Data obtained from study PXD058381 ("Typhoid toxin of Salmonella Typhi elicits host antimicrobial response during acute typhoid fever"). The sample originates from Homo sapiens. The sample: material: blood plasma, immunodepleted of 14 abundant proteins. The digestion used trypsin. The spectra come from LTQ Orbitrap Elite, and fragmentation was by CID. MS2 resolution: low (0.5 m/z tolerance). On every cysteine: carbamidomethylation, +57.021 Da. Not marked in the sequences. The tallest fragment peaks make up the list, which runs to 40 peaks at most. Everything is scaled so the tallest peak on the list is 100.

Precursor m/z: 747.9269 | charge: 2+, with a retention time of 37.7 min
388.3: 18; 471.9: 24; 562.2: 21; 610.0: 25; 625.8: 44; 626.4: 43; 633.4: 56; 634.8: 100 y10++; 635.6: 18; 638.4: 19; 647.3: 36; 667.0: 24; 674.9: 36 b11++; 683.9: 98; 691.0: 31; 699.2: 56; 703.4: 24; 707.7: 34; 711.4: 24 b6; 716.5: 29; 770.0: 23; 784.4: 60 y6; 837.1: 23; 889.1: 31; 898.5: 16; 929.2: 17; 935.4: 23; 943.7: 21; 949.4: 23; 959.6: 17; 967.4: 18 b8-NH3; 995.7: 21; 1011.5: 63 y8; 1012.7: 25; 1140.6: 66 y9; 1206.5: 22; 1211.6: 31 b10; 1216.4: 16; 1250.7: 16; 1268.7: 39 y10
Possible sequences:
1. LLKENLCLNLHK | 99%
Modified residues: only the fixed ones; Elemental formula: C66H115N19O18S; Error: +0.3 ppm; Share of listed intensity explained: 33%; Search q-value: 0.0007; Protein: Apolipoprotein B-100 (APOB, P04114); Location: 4347-4358; Protein's organism: Homo sapiens; Order not shown by the fragments: N5-L6, C7-L10